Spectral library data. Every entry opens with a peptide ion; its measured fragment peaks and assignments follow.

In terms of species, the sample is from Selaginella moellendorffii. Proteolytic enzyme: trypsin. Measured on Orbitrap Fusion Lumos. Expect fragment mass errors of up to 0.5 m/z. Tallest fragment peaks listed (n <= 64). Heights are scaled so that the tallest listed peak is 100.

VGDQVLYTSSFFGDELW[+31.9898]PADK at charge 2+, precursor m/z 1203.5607
430.43/25 "y4"
966.04/21
966.75/21
1005.56/24 "y8"
1010.25/22
1011.89/31
1025.02/26
1032.62/27 "b10-18"
1051.60/22
1062.70/100 "y9"
1063.80/40 "y9 iso1"
1065.33/24
1073.84/34
1098.89/100
1102.11/27
1104.58/21
1137.01/28
1142.01/24
1147.37/35
1157.68/60
1158.73/25
1162.27/49
1165.56/21
1166.65/42
1174.61/39
1175.66/39
1177.83/29
1180.10/34
1181.04/26
1182.52/58
1183.60/23
1185.02/31
1185.91/51
1187.96/32
1188.93/66
1190.03/77
1253.52/20
1255.83/29
1279.43/23
1356.89/33 "y11"
1357.91/22 "y11 iso1"
1368.29/21
1389.78/28
1416.06/21
1422.90/28
1423.95/24
1443.97/29 "y12"
1445.01/23 "y12 iso1"
1464.77/57
1465.91/21
1524.65/36
1525.67/20
1531.08/62 "y13"
1532.11/41 "y13 iso1"
1560.60/21
1632.09/43 "y14"
1633.10/35 "y14 iso1"
1759.09/30 "b16"
1795.20/26 "y15"
1796.19/44
1908.18/34 "y16"
1909.28/41 "y16 iso1"
1977.16/39 "b17"
1978.08/31 "b17 iso1"
Assignment confidence: 90%